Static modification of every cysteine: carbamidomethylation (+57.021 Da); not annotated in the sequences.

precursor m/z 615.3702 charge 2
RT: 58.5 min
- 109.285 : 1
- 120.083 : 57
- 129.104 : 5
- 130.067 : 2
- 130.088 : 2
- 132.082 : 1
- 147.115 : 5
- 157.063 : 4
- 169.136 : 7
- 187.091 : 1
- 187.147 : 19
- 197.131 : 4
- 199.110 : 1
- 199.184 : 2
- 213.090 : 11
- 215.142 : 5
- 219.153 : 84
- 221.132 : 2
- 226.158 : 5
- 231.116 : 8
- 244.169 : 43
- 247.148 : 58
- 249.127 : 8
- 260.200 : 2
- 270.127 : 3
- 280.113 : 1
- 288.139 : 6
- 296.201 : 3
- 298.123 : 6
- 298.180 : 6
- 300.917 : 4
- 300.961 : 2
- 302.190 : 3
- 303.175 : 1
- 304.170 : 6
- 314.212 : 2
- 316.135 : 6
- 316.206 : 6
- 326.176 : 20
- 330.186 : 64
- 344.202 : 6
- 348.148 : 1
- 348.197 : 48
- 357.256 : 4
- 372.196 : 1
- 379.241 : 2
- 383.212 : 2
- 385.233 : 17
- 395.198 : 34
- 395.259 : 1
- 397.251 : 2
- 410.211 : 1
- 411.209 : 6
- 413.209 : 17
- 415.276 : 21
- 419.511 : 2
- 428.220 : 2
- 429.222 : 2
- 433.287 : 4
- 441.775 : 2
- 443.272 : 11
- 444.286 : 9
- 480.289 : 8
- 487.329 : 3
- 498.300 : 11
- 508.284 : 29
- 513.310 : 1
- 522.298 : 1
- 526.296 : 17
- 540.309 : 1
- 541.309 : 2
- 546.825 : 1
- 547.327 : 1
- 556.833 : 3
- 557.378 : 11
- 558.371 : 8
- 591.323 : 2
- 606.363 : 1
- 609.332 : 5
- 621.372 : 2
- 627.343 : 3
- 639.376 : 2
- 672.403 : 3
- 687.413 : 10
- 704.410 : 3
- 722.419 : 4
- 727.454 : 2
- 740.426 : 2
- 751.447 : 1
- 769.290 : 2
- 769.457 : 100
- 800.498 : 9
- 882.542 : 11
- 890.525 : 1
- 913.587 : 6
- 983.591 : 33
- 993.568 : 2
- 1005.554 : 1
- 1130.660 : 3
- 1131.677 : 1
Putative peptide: VFTIPDISIPK - 99%
PTMs: none; Formula: C59H96N12O16; Precursor error: +15.5 ppm; Bond coverage: 10 of 10; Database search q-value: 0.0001; Organism: Brochothrix thermosphacta; Measured neutral mass: 1228.726 Da; Order not shown by the fragments: none
Fragment ions:
F immonium: 120.083
y1-H2O: 129.104
y1-NH3: 130.088
y1: 147.115
internal-TI-CO: 187.147
internal-TI-H2O: 197.131
internal-PD: 213.090
internal-TI: 215.142
a2: 219.153
internal-FT-CO: 221.132
y2-H2O: 226.158
internal-FT-H2O: 231.116
y2: 244.169
b2: 247.148
internal-FT: 249.127
internal-ISI-H2O: 296.201
internal-SIP: 298.180
internal-ISI: 314.212
internal-IPD: 326.176
b3-H2O: 330.186
b3: 348.197
y3: 357.256
y7++: 385.233
internal-PDIS: 413.209
y8++: 441.775
b4-H2O: 443.272
y4: 444.286
internal-PDISI: 526.296
y10-H2O++: 556.833
y5: 557.378
p-H2O++: 606.363
y6: 672.403
y7-H2O: 751.447
y7: 769.457
y8: 882.542
y9: 983.591
y10: 1130.660
Likely co-fragmented peptide: EWLLEAGGIIK, charge 2, m/z 614.86; its peaks: y2 260.200, b2 316.135, b3 429.222, y5 487.329, y6 558.371, y7 687.413, y8 800.498, y9 913.587

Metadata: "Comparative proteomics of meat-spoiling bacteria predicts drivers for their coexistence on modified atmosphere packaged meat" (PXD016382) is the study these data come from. Protein cleavage by trypsin. Fragment spectra were generated by HCD and measured on Q Exactive HF-X.